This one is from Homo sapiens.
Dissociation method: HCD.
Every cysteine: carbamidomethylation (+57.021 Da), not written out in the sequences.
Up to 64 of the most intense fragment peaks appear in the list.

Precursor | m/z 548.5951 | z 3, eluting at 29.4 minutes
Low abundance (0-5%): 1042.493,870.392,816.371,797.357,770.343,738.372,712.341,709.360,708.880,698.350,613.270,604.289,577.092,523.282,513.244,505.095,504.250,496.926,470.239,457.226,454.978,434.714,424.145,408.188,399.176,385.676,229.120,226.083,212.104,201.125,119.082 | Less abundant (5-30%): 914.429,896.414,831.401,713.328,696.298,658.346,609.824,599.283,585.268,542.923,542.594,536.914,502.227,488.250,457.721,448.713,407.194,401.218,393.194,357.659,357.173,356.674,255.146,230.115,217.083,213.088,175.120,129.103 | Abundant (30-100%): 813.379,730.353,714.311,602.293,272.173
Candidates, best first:
#1 DERTPDVTQNSEPR | secure
Modified residues: none | Elemental formula: C65H106N22O28 | Error: +5.3 ppm | Explained intensity: 82% | Bond coverage: 10 of 13 | Species: Homo sapiens | Observed mass: 1642.763 Da
Explained peaks: 175.120 = y1; 272.173 = y2; 401.218 = y3; 488.250 = y4; 602.293 = y5; 730.353 = y6; 831.401 = y7; 502.227 = b4; 599.283 = b5; 714.311 = b6; 357.659 = b6 2+; 813.379 = b7; 407.194 = b7 2+; 914.429 = b8; 457.721 = b8 2+; 1042.493 = b9; 255.146 = y2-NH3; 470.239 = y4-H2O; 585.268 = y5-NH3; 712.341 = y6-H2O; 713.328 = y6-NH3; 356.674 = y6-H2O 2+; 457.226 = y8-NH3 2+; 696.298 = b6-H2O; 896.414 = b8-H2O; 448.713 = b8-H2O 2+; 217.083 = a2; 542.594 = parent-H2O 3+; 542.923 = parent-NH3 3+; 201.125 = VT internal; 212.104 = TQ-H2O internal; 213.088 = PD internal; 230.115 = TQ internal